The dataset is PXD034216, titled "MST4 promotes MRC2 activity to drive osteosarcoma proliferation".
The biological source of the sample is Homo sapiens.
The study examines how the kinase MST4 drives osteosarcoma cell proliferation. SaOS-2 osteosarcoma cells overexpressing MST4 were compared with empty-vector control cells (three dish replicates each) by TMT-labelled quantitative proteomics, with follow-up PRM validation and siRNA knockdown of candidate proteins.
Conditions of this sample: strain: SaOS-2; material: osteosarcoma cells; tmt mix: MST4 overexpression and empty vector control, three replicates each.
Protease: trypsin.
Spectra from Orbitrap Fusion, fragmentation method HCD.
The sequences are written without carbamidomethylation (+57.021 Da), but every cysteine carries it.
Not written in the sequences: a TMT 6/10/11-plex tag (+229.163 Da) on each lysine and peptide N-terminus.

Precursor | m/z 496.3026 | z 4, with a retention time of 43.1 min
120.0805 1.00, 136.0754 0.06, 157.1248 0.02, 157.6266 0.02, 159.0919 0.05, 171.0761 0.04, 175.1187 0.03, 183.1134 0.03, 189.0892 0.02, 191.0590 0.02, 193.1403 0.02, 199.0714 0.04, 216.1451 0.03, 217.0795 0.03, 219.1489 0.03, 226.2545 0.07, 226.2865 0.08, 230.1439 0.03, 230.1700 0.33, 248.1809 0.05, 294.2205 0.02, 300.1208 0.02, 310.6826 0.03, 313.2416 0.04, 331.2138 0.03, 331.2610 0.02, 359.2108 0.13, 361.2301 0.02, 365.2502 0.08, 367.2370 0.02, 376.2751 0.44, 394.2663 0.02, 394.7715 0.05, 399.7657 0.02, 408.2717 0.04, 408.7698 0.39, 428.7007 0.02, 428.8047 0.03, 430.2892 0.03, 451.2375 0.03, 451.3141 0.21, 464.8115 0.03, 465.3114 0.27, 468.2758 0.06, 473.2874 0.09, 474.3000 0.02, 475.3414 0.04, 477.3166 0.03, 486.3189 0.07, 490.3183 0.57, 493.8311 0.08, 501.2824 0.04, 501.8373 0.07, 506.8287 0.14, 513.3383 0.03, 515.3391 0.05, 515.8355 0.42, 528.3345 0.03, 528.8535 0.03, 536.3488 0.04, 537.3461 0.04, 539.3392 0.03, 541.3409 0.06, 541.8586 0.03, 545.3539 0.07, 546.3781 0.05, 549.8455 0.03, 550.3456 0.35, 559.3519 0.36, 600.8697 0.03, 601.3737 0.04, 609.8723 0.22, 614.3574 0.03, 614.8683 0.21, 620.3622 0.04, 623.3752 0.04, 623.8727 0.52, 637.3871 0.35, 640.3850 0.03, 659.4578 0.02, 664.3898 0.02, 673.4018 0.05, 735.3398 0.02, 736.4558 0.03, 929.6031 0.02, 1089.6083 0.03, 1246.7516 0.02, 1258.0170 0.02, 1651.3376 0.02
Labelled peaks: 376.2751 = y1 +K, 490.3183 = y2 +N, 637.3871 = y3 +F, 736.4558 = y4 +V, 294.2205 = b1^2 +K, 365.2502 = b3^2 +AA, 408.7698 = b4^2 +S, 465.3114 = b5^2 +I, 515.8355 = b6^2 +T, 559.3519 = b7^2 +S, 1246.7516 = b8 +E, 623.8727 = b8^2, 673.4018 = b9^2 +V, 473.2874 = y2-NH3, 620.3622 = y3-NH3, 310.6826 = y3-NH3^2, 399.7657 = b4-H2O^2, 506.8287 = b6-H2O^2, 550.3456 = b7-H2O^2, 614.8683 = b8-H2O^2, 199.0714 = internal SE-H2O, 217.0795 = internal SE, 120.0805 = imm. F, 230.1700 = tag ion
ID: KAASITSEVFNK
Confidence: almost certain
Lower-ranked matches: none
Molecular formula: C81[13C]12H155N18[15N]3O25 | Precursor mass error: -0.2 ppm | Bond coverage: 10 of 11 | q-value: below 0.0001 | Precursor neutral mass: 1981.181 Da